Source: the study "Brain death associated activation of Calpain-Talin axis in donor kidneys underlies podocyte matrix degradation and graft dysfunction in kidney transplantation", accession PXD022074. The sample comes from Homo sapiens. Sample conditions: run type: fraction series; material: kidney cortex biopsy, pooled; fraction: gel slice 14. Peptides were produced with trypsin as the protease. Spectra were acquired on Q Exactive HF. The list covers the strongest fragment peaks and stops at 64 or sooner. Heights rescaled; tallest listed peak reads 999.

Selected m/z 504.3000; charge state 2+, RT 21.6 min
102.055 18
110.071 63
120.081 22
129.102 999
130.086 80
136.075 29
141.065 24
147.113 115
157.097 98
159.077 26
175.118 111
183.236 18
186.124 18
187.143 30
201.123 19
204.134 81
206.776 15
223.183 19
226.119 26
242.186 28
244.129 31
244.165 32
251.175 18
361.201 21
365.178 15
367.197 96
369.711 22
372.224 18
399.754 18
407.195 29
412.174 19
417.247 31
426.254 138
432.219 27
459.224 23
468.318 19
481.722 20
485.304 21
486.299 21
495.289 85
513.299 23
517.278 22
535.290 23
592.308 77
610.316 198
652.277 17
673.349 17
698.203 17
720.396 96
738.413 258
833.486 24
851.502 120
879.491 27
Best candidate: GVIKDKYGK 99%
Modifications: none
Formula: C46H78N12O13
Calculated monoisotopic mass: 1006.5811 Da
Mass error: +4.3 ppm
Intensity explained: 80%
Protein: Gamma-enolase (ENO2, P09104)
Location: 194-202
Residues whose order the peaks leave open: G1-V2
Marked peaks:
102.055 18 n/a
110.071 63 n/a
120.081 22 n/a
129.102 999 a2
130.086 80 y1-NH3
136.075 29 imm(Y)
141.065 24 n/a
147.113 115 y1
157.097 98 b2
159.077 26 n/a
175.118 111 n/a
183.236 18 n/a
186.124 18 y2-H2O
187.143 30 n/a
201.123 19 n/a
204.134 81 y2
206.776 15 n/a
223.183 19 n/a
226.119 26 n/a
242.186 28 a3
244.129 31 int KD
244.165 32 n/a
251.175 18 n/a
361.201 21 y6-NH3++
365.178 15 n/a
367.197 96 y3
369.711 22 y6++
372.224 18 int KDK
399.754 18 n/a
407.195 29 int DKY
412.174 19 n/a
417.247 31 y7-H2O++
426.254 138 y7++
432.219 27 n/a
459.224 23 n/a
468.318 19 n/a
481.722 20 n/a
485.304 21 a5
486.299 21 n/a
495.289 85 y4
513.299 23 b5
517.278 22 n/a
535.290 23 int KDKY
592.308 77 y5-H2O
610.316 198 y5
652.277 17 n/a
673.349 17 n/a
698.203 17 n/a
720.396 96 y6-H2O
738.413 258 y6
833.486 24 y7-H2O
851.502 120 y7
879.491 27 n/a